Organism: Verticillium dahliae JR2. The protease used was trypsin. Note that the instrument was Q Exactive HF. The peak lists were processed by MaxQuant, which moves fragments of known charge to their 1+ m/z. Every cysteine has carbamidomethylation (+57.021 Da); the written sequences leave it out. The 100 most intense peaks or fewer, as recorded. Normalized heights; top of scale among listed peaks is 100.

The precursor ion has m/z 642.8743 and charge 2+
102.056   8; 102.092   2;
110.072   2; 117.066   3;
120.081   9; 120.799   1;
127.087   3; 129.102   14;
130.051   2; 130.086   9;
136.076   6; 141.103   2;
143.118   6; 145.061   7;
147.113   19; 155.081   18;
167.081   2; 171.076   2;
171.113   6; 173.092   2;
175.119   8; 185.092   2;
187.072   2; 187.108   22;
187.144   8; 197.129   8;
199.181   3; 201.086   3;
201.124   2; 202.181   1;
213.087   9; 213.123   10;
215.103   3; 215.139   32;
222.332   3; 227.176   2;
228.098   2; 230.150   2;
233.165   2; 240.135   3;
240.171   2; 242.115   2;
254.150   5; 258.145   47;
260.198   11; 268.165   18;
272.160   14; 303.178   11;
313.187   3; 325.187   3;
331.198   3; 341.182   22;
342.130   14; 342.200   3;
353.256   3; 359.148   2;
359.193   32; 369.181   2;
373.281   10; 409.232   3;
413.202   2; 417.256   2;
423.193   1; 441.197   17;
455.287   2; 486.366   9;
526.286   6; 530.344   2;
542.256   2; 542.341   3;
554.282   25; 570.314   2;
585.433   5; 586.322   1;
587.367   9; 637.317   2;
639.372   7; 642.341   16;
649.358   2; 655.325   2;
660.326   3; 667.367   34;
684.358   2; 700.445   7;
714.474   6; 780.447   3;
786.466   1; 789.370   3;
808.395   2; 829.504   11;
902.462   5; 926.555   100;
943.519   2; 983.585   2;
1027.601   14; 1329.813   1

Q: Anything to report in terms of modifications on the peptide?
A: No reportable modification.

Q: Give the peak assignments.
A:
ion	m/z
y1+ +K	147.113
y2+ +I	260.198
y3+ +L	373.281
y4+ +L	486.366
y5+ +V	585.433
y6+ +E	714.474
y7+ +D	829.504
y8+ +P	926.555
y9+ +T	1027.601
b2+ +SG	145.061
b3+ +L	258.145
b4+ +T	359.193
y1-H2O+	129.102
y1-NH3+	130.086
b3-H2O+	240.135
b4-H2O+	341.182
a2+	117.066
a3+	230.150
a4+	331.198
internal GL-CO	143.118
internal GL	171.113
internal PD-CO	185.092
internal LT-CO	187.144
internal LT-H2O	197.129
internal LL-CO	199.181
internal PD	213.087
internal LT	215.139
internal LL	227.176
internal GLT-H2O	254.150
internal GLT	272.160
internal PDE	342.130
internal EVL	342.200
internal PDEV	441.197
internal EVLL	455.287
internal PDEVL	554.282
internal PDEVLL	667.367
imm(E)	102.056

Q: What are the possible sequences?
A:
  SGLTPDEVLLIK	near certain

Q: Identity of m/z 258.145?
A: Peak at m/z 258.145, assigned b3+: the first 3 residues (SGL), charge 1+.

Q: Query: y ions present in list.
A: y1, y2, y3, y4, y5, y6, y7, y8 and y9.

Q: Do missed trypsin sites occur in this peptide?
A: No.

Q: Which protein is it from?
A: Methyltransferase (BJF96_g10177, A0AA44W7V1), residues 249 to 260 (not unique: other genes encoding it, 1).